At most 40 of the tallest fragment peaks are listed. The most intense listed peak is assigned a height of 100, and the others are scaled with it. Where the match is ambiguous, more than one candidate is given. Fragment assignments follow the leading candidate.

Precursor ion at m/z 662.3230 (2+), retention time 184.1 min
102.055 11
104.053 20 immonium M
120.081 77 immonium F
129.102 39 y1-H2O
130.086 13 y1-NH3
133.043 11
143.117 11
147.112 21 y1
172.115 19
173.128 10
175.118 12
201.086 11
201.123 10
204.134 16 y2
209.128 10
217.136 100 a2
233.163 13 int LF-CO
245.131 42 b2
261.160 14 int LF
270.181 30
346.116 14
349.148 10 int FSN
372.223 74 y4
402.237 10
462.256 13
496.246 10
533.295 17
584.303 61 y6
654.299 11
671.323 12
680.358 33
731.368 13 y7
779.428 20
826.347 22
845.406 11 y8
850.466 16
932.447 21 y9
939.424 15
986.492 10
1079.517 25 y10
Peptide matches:
#1 MLFSNFPDPAGK (almost certain, 99%)
Molecular formula: C61H90N14O17S | Precursor mass error: -1.1 ppm | Bonds covered: 8 of 11 | Protein match: Chitobiosyldiphosphodolichol beta-mannosyltransferase (ALG1, Q9BT22) | Location: 422-433

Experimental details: In terms of species, the sample is from Homo sapiens. Sample conditions: strain: K562; treatment: none (nuclear proteome); extract: nuclear extract, FASP digest; method: label-free, SAX fractionation; fraction: SAX pH 8. The experiment used HCD for fragmentation.